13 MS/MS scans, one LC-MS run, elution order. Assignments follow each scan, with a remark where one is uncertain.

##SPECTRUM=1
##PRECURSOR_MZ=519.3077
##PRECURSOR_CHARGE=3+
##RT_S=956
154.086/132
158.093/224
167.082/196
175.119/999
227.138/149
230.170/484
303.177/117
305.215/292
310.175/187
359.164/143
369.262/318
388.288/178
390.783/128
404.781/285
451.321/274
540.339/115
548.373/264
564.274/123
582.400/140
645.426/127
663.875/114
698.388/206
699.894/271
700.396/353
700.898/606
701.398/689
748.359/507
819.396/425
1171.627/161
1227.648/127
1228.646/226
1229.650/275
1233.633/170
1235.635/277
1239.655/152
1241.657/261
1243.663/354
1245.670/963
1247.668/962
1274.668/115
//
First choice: [+304.2071]-K[+304.2071]APSSSSQR, probability 0.99
Ions assigned: y1 (175.119) | y7 (748.359) | y8 (819.396) | b1^2 (369.262) | cleaved tag (305.215) | b2^2 (404.781) | y1-NH3 (158.093) | y5 (564.274) | y2 (303.177) | b5^2 (540.339)

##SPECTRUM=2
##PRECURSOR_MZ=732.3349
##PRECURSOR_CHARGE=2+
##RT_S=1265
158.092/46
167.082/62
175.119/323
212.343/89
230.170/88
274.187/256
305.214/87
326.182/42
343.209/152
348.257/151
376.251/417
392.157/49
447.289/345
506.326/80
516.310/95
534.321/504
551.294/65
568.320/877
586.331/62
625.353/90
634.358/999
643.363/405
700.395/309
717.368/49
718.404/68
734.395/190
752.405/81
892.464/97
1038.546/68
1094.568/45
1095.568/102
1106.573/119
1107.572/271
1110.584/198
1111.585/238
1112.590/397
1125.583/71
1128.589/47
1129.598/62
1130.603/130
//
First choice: [+304.2071]-AASPS[+79.9663]PQS[+79.9663]VR, probability 0.85; [+304.2071]-AAS[+79.9663]PSPQS[+79.9663]VR, probability 0.10
The site of the modification is ambiguous.
Ions assigned for the first candidate: y5-H3PO4 (568.320) | b3 (534.321) | b1 (376.251) | b2 (447.289) | y1 (175.119) | b5-H3PO4 (700.395) | y2 (274.187) | y3-H3PO4 (343.209) | a1 (348.257) | b3-H2O (516.310) | cleaved tag (305.214) | a3 (506.326) | y1-NH3 (158.092)

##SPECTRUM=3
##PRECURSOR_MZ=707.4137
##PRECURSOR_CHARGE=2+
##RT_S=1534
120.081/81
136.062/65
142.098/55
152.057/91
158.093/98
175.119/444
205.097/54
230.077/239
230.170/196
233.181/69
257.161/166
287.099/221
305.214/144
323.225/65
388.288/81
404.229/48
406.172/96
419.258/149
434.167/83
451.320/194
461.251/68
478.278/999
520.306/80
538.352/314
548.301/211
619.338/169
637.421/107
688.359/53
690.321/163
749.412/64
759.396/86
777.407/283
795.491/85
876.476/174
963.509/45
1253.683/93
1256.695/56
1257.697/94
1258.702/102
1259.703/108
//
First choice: [+304.2071]-NEASAVSK[+304.2071], probability 0.99
Ions assigned: y2 (538.352) | b5 (777.407) | b2 (548.301) | y1 (451.320) | b6 (876.476) | b3 (619.338) | b1 (419.258) | cleaved tag (305.214) | y3 (637.421) | b5-H2O (759.396) | y5 (795.491) | a2 (520.306) | a5 (749.412) | b4-H2O (688.359) | b7 (963.509)

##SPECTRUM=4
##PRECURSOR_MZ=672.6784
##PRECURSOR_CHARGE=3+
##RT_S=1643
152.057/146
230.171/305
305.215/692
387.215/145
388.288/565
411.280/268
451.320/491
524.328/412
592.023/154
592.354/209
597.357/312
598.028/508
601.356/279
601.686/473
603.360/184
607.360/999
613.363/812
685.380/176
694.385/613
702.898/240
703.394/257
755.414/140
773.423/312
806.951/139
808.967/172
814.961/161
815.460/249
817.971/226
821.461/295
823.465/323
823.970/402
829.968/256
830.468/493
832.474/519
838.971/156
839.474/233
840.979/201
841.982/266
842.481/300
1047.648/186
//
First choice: [+304.2071]-SS[+79.9663]RSS[+79.9663]PELTRK[+304.2071], probability 0.35; [+304.2071]-S[+79.9663]SRSS[+79.9663]PELTRK[+304.2071], probability 0.20; [+304.2071]-SSRS[+79.9663]S[+79.9663]PELTRK[+304.2071], probability 0.15; [+304.2071]-S[+79.9663]S[+79.9663]RSSPELTRK[+304.2071], probability 0.05
The site of the modification is ambiguous.
Ions assigned for the first candidate: cleaved tag (305.215) | y1 (451.320) | y6^2 (524.328) | y4^2 (411.280) | y6 (1047.648)

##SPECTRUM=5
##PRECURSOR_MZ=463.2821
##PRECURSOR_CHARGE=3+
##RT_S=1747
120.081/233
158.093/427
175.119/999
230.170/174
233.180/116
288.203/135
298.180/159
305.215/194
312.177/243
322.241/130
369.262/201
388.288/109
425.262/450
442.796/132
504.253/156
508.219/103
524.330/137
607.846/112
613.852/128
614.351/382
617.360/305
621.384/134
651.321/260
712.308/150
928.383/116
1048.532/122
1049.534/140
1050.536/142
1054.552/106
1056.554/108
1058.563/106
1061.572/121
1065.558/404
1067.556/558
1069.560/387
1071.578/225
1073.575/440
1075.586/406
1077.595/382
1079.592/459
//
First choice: [+304.2071]-K[+304.2071]FGQGSR, probability 0.95
Ions assigned: y1 (175.119) | y1-NH3 (158.093) | y6 (651.321) | F immonium (120.081) | b1^2 (369.262) | cleaved tag (305.215) | y5 (504.253) | b2^2 (442.796)

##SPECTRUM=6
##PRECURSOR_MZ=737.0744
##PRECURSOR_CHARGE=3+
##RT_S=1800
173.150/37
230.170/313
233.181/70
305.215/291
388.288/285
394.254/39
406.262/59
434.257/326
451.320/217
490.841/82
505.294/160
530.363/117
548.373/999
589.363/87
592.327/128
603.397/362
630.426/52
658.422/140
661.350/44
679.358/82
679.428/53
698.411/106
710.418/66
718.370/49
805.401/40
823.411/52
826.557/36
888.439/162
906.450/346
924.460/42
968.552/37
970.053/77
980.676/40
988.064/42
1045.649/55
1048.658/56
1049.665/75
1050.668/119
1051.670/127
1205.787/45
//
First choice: [+304.2071]-EASSGST[+79.9663]PQK[+304.2071]PK[+304.2071], probability 0.95
Ions assigned: y2 (548.373) | y5^2 (603.397) | b7-H3PO4 (906.450) | b1 (434.257) | cleaved tag (305.215) | y1 (451.320) | b2 (505.294) | PQK[+304.2071] internal (658.422) | b3 (592.327) | y2-H2O (530.363) | y3^2 (490.841) | b4 (679.358) | a1 (406.262) | b6 (823.411) | b5-H2O (718.370) | y5 (1205.787) | b4-H2O (661.350) | y3 (980.676) | b6-H2O (805.401)

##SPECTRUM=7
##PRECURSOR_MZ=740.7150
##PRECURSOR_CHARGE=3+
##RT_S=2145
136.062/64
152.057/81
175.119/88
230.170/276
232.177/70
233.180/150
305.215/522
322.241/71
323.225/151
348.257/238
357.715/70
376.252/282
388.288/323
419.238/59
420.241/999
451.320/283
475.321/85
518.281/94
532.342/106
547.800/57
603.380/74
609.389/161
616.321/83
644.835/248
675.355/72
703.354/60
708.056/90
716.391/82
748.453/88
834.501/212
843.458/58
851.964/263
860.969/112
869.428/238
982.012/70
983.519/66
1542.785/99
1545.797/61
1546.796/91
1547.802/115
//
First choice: [+304.2071]-DPAGAYRSPS[+79.9663]PQGTK[+304.2071], probability 0.70; [+304.2071]-DPAGAYRS[+79.9663]PSPQGTK[+304.2071], probability 0.20
The site of the modification is ambiguous.
Ions assigned for the first candidate: b1 (420.241) | cleaved tag (305.215) | y1 (451.320) | y14-H3PO4^2 (851.964) | b10-H3PO4^2 (644.835) | y5 (834.501) | y3 (609.389) | b7^2 (518.281) | p-H3PO4^3 (708.056) | PAGAYR internal (616.321) | b5 (716.391)

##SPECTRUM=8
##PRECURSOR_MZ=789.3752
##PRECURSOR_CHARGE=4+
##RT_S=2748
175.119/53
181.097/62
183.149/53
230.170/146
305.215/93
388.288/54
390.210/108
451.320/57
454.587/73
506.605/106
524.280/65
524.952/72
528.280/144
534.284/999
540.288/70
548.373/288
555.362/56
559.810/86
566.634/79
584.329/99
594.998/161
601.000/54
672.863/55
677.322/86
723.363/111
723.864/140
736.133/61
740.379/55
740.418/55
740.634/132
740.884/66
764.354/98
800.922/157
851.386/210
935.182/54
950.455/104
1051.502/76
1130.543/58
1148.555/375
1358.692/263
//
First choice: [+304.2071]-LREQGTESRS[+79.9663]ST[+79.9663]PLPTVSSSAENTR, probability 0.25; [+304.2071]-LREQGTESRSS[+79.9663]T[+79.9663]PLPTVSSSAENTR, probability 0.25; [+304.2071]-LREQGTES[+79.9663]RSST[+79.9663]PLPTVSSSAENTR, probability 0.20; [+304.2071]-LREQGTESRS[+79.9663]S[+79.9663]TPLPTVSSSAENTR, probability 0.05
The site of the modification is ambiguous.
Ions assigned for the first candidate: y11 (1148.555) | y13 (1358.692) | y8 (851.386) | y3 (390.210) | y9 (950.455) | y7 (764.354) | cleaved tag (305.215) | b7^2 (559.810) | y6 (677.322) | y10 (1051.502) | b9^3 (454.587) | y11-H2O (1130.543) | b9-NH3^2 (672.863) | y1 (175.119)

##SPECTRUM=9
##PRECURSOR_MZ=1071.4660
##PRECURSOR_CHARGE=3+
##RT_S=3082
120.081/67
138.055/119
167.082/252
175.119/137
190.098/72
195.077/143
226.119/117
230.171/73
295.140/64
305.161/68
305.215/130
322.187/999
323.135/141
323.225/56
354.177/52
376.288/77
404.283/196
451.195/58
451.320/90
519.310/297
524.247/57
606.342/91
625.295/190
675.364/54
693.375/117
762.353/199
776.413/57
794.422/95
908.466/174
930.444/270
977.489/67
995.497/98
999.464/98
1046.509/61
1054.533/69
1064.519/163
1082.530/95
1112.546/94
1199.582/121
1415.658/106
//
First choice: [+304.2071]-VDSSTNSSPS[+79.9663]PQQSESLS[+79.9663]PAHTSDFR, probability 0.90; [+304.2071]-VDSSTNSS[+79.9663]PSPQQSESLS[+79.9663]PAHTSDFR, probability 0.05
The site of the modification is ambiguous.
Ions assigned for the first candidate: y2 (322.187) | b2 (519.310) | y8 (930.444) | y6 (762.353) | b1 (404.283) | y5 (625.295) | b6 (908.466) | b8-H2O (1064.519) | y1 (175.119) | cleaved tag (305.215) | y11-H3PO4 (1199.582) | PQ internal (226.119) | b4 (693.375) | y13-H3PO4 (1415.658) | b7 (995.497) | y9-H3PO4 (999.464) | b8 (1082.530) | b5 (794.422) | y10-H3PO4 (1112.546) | b3 (606.342) | a1 (376.288) | a8 (1054.533) | y2-NH3 (305.161) | F immonium (120.081) | b7-H2O (977.489) | y4 (524.247) | b5-H2O (776.413) | b4-H2O (675.364) | PQQ internal (354.177)

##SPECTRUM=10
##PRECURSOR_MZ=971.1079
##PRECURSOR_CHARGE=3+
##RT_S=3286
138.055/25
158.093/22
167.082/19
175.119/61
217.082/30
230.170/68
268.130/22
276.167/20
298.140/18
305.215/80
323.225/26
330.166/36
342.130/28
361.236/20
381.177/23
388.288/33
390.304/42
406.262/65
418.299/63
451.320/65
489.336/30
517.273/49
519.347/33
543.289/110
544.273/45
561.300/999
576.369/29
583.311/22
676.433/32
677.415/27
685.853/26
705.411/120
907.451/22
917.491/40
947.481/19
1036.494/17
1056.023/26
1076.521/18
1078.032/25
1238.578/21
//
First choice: [+304.2071]-TLGEPDNNRS[+79.9663]TS[+79.9663]VELTGDPSTTR, probability 0.55; [+304.2071]-TLGEPDNNRS[+79.9663]T[+79.9663]SVELTGDPSTTR, probability 0.35; [+304.2071]-TLGEPDNNRST[+79.9663]S[+79.9663]VELTGDPSTTR, probability 0.05
The site of the modification is ambiguous.
Ions assigned for the first candidate: y5 (561.300) | b4 (705.411) | y5-H2O (543.289) | cleaved tag (305.215) | b1 (406.262) | y1 (175.119) | y5-NH3 (544.273) | b6 (917.491) | b2 (519.347) | b3 (576.369) | EPD internal (342.130) | a4 (677.415) | b10-H3PO4^2 (685.853) | y1-NH3 (158.093) | y2 (276.167) | y9 (947.481) | y10 (1076.521)

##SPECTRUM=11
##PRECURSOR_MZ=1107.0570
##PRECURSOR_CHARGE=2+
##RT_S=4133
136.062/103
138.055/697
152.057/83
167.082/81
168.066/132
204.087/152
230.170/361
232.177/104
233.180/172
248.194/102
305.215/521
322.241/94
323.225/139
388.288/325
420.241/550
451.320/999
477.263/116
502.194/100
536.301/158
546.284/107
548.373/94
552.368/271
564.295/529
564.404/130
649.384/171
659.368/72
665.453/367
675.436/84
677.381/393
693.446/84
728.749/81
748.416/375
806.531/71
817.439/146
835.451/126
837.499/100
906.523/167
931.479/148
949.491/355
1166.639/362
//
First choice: [+304.2071]-DGSLASNPYS[+79.9663]GDLTK[+304.2071], probability 0.99
Ions assigned: y1 (451.320) | b1 (420.241) | b3 (564.295) | cleaved tag (305.215) | b4 (677.381) | b5 (748.416) | y3 (665.453) | y8-H3PO4 (1166.639) | b7 (949.491) | y2 (552.368) | a4 (649.384) | y6-H3PO4 (906.523) | a3 (536.301) | b7-H2O (931.479) | b6-H2O (817.439) | b6 (835.451) | b2 (477.263) | b3-H2O (546.284) | y5 (837.499) | b4-H2O (659.368)

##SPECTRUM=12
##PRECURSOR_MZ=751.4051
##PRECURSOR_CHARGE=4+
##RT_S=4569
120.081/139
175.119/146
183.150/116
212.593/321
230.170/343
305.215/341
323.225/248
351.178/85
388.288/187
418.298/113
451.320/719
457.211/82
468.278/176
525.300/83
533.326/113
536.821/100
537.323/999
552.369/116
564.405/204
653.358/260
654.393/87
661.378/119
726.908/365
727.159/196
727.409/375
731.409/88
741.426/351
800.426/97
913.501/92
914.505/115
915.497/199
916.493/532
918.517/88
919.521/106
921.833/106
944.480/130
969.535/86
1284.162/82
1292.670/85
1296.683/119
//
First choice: [+304.2071]-YGQFSGLNPGGRPIT[+79.9663]PPRNSAK[+304.2071], probability 0.85
Ions assigned: y7^2 (537.323) | y1 (451.320) | y14^2 (916.493) | p-H3PO4^4 iso2 (727.409) | p-H3PO4^4 (726.908) | cleaved tag (305.215) | b3 (653.358) | p-H3PO4^4 iso1 (727.159) | b1 (468.278) | F immonium (120.081) | b6 (944.480) | b4 (800.426) | b2 (525.300)

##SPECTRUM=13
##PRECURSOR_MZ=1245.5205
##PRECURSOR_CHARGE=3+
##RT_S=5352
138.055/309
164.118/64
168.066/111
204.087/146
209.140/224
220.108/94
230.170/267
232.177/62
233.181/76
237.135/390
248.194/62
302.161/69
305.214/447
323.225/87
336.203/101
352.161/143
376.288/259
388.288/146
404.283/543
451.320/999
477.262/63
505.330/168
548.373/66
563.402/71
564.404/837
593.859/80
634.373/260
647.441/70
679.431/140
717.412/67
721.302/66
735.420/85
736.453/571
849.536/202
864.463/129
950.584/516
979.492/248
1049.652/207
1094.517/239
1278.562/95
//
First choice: [+304.2071]-VTETEDDS[+79.9663]DSDS[+79.9663]DDDEDDVHVTIGDIK[+304.2071], probability 0.40; [+304.2071]-VTETEDDS[+79.9663]DS[+79.9663]DSDDDEDDVHVTIGDIK[+304.2071], probability 0.40; [+304.2071]-VTETEDDSDS[+79.9663]DS[+79.9663]DDDEDDVHVTIGDIK[+304.2071], probability 0.20
The site of the modification is ambiguous.
Ions assigned for the first candidate: y1 (451.320) | y2 (564.404) | y4 (736.453) | b1 (404.283) | y6 (950.584) | cleaved tag (305.214) | VH internal (237.135) | b3 (634.373) | a1 (376.288) | b6 (979.492) | b7 (1094.517) | VH-CO internal (209.140) | y7 (1049.652) | y5 (849.536) | b2 (505.330) | DVH internal (352.161) | y3 (679.431) | b5 (864.463) | VHV internal (336.203) | b9-H3PO4 (1278.562) | b4 (735.420) | y8^2 (593.859) | b4-H2O (717.412)

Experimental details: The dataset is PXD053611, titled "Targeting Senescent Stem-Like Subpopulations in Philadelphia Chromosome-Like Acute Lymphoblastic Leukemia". Biological source: Mus musculus. Sample details: run type: fraction series; material: leukemia cells from xenograft; health: CRLF2-rearranged Ph-like B-cell acute lymphoblastic leukemia; treatment: ruxolitinib in vivo; extract: TiO2 phosphopeptide enrichment; mixed channels: ruxolitinib 0, 3, 7, 28, 56 days in two xenograft models; fraction: 13. enzyme=trypsin. Which instrument and fragmentation? Q Exactive HF and HCD.